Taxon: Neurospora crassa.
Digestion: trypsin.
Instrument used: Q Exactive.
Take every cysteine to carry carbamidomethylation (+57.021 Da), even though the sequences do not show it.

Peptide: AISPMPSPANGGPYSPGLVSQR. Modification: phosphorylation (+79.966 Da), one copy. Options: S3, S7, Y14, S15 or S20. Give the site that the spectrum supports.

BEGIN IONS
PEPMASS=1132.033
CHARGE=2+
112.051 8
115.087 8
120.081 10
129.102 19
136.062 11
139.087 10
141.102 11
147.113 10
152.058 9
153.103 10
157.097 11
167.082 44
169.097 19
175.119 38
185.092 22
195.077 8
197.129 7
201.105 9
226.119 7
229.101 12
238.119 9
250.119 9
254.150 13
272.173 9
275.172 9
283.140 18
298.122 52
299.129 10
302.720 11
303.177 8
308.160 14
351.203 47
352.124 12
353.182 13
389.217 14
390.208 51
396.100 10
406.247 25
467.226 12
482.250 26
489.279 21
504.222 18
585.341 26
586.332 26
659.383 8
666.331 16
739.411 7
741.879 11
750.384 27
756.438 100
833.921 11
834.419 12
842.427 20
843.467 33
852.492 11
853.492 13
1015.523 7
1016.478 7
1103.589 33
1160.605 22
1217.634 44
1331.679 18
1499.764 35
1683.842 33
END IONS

There is a fit between b3 at 352.124, y17 2+ at 842.427 and y17 at 1683.842 and S3, and none between b3 at 352.124, y17 2+ at 842.427 and y17 at 1683.842 and S7. Ion evidence (y12 at 1217.634, y15 at 1499.764 and y17 at 1683.842) fits S3, not Y14. On the basis of y12 at 1217.634, y15 at 1499.764 and y17 at 1683.842, the site that fits is S3, not S15. With the modification at S3, the peptide reads AIS[+79.9663]PMPSPANGGPYSPGLVSQR.

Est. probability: 0.99
Assigned peaks: 141.102 is PA-CO internal | 157.097 is PS-CO internal | 167.082 is PS-H2O internal | 169.097 is PA internal | 175.119 is y1 | 185.092 is PS internal | 201.105 is PM-CO internal | 229.101 is PM internal | 254.150 is b3-H3PO4 | 283.140 is PAN internal | 303.177 is y2 | 351.203 is b4-H3PO4 | 352.124 is b3 | 353.182 is PSPA internal | 390.208 is y3 | 396.100 is S[+79.9663]PM internal | 467.226 is PSPAN internal | 482.250 is b5-H3PO4 | 489.279 is y4 | 585.341 is y5-NH3 | 659.383 is y6 | 666.331 is y13 2+ | 739.411 is y7-NH3 | 741.879 is y15-NH3 2+ | 750.384 is y15 2+ | 756.438 is y7 | 833.921 is y17-NH3 2+ | 834.419 is b9-H3PO4 | 842.427 is y17 2+ | 843.467 is y8 | 1103.589 is y10 | 1160.605 is y11 | 1217.634 is y12 | 1331.679 is y13 | 1499.764 is y15 | 1683.842 is y17